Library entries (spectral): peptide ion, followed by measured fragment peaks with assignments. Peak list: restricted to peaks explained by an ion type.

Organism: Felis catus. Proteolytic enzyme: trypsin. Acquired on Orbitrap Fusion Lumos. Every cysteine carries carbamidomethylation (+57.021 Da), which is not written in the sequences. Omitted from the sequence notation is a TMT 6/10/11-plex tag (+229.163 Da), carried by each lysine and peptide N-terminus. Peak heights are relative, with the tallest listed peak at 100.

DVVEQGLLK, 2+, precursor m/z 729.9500
230.169 (100) whole tag
345.196 (29) b1
376.275 (57) y1
416.269 (13) a2
444.265 (28) b2
489.358 (18) y2
543.334 (19) b3
602.440 (9) y3
659.459 (9) y4
672.374 (18) b4
721.436 (15) precursor-NH3++
787.519 (17) y5
800.429 (12) b5
857.459 (15) b6
916.564 (16) y6
970.534 (25) b7
1015.636 (14) y7
1083.629 (12) b8
1114.697 (9) y8
ID confidence: 0.99

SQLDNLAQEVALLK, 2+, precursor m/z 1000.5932
101.070 (5) imm Q
230.169 (100) whole tag
317.202 (16) b1
376.275 (73) y1
417.265 (9) a2
445.260 (24) b2
489.359 (31) y2
558.342 (13) b3
602.443 (11) y3
673.371 (40) b4
673.480 (25) y4
772.550 (14) y5
787.413 (23) b5
900.498 (17) b6
901.589 (10) y6
902.590 (10) y6 iso1
971.537 (17) b7
992.085 (13) precursor-NH3++
1029.654 (12) y7
1228.634 (13) b9
1229.636 (17) b9 iso1
ID confidence: 0.99